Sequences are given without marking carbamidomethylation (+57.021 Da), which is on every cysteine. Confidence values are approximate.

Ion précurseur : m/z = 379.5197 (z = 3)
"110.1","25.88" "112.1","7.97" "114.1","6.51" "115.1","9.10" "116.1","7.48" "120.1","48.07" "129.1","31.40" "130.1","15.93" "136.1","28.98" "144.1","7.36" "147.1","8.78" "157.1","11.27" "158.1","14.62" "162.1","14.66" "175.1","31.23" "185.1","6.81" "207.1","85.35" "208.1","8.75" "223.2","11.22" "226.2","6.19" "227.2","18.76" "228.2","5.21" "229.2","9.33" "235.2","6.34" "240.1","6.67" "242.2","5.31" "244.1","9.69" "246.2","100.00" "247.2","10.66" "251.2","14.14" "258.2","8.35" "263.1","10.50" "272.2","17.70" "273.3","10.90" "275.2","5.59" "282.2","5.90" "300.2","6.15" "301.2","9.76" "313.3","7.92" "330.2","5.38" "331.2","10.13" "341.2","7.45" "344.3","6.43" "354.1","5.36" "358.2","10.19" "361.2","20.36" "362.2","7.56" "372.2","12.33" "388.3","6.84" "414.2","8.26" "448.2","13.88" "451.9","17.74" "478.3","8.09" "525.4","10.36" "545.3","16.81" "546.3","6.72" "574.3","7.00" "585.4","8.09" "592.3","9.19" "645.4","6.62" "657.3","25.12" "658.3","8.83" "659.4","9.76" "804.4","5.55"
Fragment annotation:
- imm F, 120.1
- y1-H2O, 157.1
- y1-NH3, 158.1
- y1, 175.1
- a2, 207.1
- b2, 235.2
- y2, 246.2
- y6++, 330.2
- y3, 361.2
- y4, 448.2
- y8++, 451.9
- b4, 478.3
- y9++, 525.4
- y5, 545.3
- y5 isotope, 546.3
- b5-H2O, 574.3
- b5, 592.3
- y6, 659.4
Sequence: SFSRNPSDAR, secure, 99%
PTMs: none
Theoretical neutral mass: 1135.5370 Da
Matched intensity: 46%
From protein: Splicing factor 1 (Sf1, F6SRV1)
Residues: 156-165
Taxon: Mus musculus
Neutral mass: 1135.537 Da

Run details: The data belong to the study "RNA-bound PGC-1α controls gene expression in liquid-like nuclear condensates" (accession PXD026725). The biological material was derived from Mus musculus. Proteins were subjected to digestion with trypsin. Expect fragment mass errors of up to 0.5 m/z.